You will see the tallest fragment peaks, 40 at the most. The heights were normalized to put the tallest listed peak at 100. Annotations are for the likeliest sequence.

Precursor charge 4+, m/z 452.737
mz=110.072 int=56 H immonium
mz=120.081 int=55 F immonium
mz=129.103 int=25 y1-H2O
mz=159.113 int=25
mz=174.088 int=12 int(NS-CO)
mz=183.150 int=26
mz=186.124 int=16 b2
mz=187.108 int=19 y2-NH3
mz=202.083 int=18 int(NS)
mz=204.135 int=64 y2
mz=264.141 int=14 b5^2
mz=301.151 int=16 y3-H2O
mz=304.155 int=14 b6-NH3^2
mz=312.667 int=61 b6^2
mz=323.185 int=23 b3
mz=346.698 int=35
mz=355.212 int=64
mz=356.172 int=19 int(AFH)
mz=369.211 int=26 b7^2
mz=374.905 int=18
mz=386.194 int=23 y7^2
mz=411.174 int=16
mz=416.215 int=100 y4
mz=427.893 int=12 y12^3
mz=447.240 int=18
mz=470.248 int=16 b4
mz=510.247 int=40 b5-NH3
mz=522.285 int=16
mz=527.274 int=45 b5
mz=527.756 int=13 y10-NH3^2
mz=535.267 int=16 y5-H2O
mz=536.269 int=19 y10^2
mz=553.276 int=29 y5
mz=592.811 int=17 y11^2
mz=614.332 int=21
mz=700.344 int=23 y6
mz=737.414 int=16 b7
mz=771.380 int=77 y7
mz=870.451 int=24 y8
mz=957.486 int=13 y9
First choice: KGHFGPINSVAFHPDGK
Chance of being right: 99%
Runners-up: none
Chemical formula: C83H122N24O22; Calculated mass: 1806.9166 Da; Bonds covered: 13 of 16; Source protein: Eukaryotic translation initiation factor 3 subunit I (EIF3I, Q13347); Protein's organism: Homo sapiens; Measured neutral mass: 1806.919 Da

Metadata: The sample under study is from Homo sapiens. Precursors were fragmented using HCD.